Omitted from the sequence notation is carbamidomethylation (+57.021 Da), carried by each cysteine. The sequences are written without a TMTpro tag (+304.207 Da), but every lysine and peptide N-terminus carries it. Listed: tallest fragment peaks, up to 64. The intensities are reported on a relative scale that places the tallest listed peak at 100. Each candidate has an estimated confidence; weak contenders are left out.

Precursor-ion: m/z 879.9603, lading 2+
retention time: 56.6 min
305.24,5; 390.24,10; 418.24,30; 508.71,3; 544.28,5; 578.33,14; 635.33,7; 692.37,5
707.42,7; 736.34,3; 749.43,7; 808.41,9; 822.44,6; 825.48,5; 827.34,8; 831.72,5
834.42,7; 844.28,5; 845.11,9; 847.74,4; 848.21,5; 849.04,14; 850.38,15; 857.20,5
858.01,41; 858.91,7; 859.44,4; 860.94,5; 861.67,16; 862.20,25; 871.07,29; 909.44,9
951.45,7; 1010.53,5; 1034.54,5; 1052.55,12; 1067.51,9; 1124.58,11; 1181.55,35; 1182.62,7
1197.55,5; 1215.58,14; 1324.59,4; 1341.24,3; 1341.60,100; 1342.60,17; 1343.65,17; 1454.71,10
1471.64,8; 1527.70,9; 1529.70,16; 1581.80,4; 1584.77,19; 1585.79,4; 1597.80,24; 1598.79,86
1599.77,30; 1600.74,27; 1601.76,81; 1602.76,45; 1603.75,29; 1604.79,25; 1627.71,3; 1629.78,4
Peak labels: 390.24 -> a1, 418.24 -> b1, 544.28 -> y4, 578.33 -> b2, 635.33 -> b3, 692.37 -> b4, 707.42 -> y5, 749.43 -> b5, 808.41 -> y6, 822.44 -> a6, 850.38 -> b6, 871.07 -> parent-H2O(2+), 909.44 -> y7, 951.45 -> b7, 1010.53 -> y8, 1034.54 -> b8-H2O, 1052.55 -> b8, 1067.51 -> y9, 1124.58 -> y10, 1181.55 -> y11, 1182.62 -> y11 13C, 1197.55 -> b9-H2O, 1215.58 -> b9, 1324.59 -> y12-NH3, 1341.60 -> y12, 1342.60 -> y12 13C, 1343.65 -> b10, 1454.71 -> b11-NH3, 1471.64 -> b11, 1584.77 -> b12, 1585.79 -> b12 13C
Candidate: LCGGGTTTYQQLR [near certain, 99%]
Modified residues: only the fixed ones
Molecular formula: C68[13C]7H124N20[15N]2O24S
Mass error: +0.3 ppm
Share of listed intensity explained: 44%
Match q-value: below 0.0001
Source protein: ATP-grasp domain-containing protein (KY5_4565, A0A291QDP5)
Protein positions: 277-289
Species: Streptomyces formicae
Residues the ladder does not order: none

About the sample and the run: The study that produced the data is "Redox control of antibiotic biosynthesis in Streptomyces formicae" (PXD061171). The biological source of the sample is Streptomyces formicae. The sample: material: whole-cell biomass; medium: SFM agar; time: 5 days growth. Proteolytic enzyme: trypsin. Spectra were acquired by CID fragmentation; the instrument was Orbitrap Eclipse. Fragments were measured at unit resolution, so match them within 0.5 m/z.